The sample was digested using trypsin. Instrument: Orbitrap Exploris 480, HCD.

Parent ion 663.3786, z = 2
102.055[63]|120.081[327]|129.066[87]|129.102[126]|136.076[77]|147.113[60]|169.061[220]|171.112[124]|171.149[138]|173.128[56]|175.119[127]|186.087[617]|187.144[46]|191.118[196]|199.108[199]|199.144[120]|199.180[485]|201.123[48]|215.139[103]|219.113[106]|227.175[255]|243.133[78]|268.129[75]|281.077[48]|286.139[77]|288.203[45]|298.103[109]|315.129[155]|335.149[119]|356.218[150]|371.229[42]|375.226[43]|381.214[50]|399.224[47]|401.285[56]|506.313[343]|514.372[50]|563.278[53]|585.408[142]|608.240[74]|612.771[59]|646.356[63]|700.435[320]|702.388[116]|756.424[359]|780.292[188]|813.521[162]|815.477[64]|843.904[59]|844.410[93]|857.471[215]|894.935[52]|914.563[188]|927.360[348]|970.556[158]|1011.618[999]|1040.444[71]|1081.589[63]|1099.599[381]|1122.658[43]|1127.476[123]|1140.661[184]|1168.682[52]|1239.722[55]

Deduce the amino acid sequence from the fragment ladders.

The precursor at m/z 663.3786 with charge 2+ has a neutral mass of 1324.743 Da.

y series, reading in from the C-terminus, initial value water plus a proton (19.018):
y1 175.119: +156.101 = R
y2 288.203: +113.084 = L/I
y3 401.285: +113.082 = L/I
y4 514.372: +113.087 = L/I
y5 585.408: +71.036 = A
y6 700.435: +115.027 = D
y7 813.521: +113.086 = L/I
y8 914.563: +101.042 = T
y9 1011.618: +97.055 = P
y10 1140.661: +129.043 = E
Difference between MH+ and the last y ion: 185.09 = a gap, perhaps A + N, or G + Q

The b series is read from the N-terminus and starts from a proton (1.007):
b2 186.087: +185.080 = a gap, perhaps A + N, or G + Q
b3 315.129: +129.042 = E

What the steps support is [gap 185.080]EPTLDALLLR; they leave the rest open. Any L could be I.

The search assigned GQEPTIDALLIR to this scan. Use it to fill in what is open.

GQ weighs 185.080, for the gap of 185.080.
The peptide's calculated mass is 1324.735 Da.

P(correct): 0.90
Fragment annotation: 102.055 [Imm-E] | 169.061 [b2-NH3] | 175.119 [y1] | 186.087 [b2] | 288.203 [y2] | 298.103 [b3-NH3] | 315.129 [b3] | 401.285 [y3] | 506.313 [y9++] | 514.372 [y4] | 585.408 [y5] | 700.435 [y6] | 813.521 [y7] | 914.563 [y8] | 1011.618 [y9] | 1122.658 [y10-H2O] | 1140.661 [y10]
Probably co-isolated: IIELTPNGIIDK [z=2] - 147.113 [y1] | 227.175 [b2] | 356.218 [b3] | 375.226 [y3] | 756.424 [y7] | 857.471 [y8] | 970.556 [y9] | 1099.599 [y10]